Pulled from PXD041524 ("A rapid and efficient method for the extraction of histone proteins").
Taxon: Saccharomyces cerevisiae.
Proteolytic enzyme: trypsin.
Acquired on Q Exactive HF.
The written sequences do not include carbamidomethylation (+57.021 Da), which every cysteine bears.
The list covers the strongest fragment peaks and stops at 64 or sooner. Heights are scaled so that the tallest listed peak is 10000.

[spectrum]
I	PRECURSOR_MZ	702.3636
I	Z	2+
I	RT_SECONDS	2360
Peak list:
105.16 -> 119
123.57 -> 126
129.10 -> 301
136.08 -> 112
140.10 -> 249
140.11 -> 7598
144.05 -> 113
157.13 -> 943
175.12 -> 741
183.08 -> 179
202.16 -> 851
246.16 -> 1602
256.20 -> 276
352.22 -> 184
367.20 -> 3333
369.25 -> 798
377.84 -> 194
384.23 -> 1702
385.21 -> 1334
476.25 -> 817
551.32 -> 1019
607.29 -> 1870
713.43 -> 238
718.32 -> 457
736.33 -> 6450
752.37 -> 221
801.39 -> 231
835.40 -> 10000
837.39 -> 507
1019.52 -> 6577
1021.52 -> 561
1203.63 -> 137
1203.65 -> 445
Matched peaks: 175.12 -> y1; 183.08 -> b2-H2O; 246.16 -> y2; 367.20 -> b3-H2O; 369.25 -> internal K(+56.03)K(+56.03); 385.21 -> b3; 476.25 -> y4; 551.32 -> b4-H2O; 607.29 -> y5; 718.32 -> y6-H2O; 736.33 -> y6; 835.40 -> y7; 1019.52 -> y8; 1203.65 -> y9
Call: EAK(+56.03)K(+56.03)VEMTEAR
Confidence: highly likely, 90%
Competing matches: none found
Elemental formula: C59H102N16O21S
Theoretical neutral mass: 1402.7126 Da
Error: +0.0 ppm
Share of listed intensity explained: 71%
Bond coverage: 8 of 10
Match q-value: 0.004
Protein match: Nucleolar protein 58 (NOP58, Q12499)
Taxon: Saccharomyces cerevisiae
Observed mass: 1402.713 Da